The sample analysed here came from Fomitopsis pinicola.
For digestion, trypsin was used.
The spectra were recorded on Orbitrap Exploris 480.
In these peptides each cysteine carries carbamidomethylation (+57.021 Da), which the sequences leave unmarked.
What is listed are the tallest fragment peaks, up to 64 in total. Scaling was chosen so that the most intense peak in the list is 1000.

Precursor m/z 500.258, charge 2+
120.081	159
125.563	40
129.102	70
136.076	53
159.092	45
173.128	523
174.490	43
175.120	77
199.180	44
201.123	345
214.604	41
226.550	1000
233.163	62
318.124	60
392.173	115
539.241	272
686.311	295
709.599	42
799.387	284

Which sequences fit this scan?
SLLFFGCR
Confidence: 99%

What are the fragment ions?
173.128 [a2] | 201.123 [b2] | 686.311 [y5] | 799.387 [y6] | 539.241 [y4] | 120.081 [immonium F] | 392.173 [y3] | 175.120 [y1] | 318.124 [y2-NH3]

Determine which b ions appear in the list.
b2.

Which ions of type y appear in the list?
y1, y3, y4, y5 and y6.

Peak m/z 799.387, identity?
The m/z 799.387 peak is y6, meaning the last 6 residues (LFFGCR), charge 1+.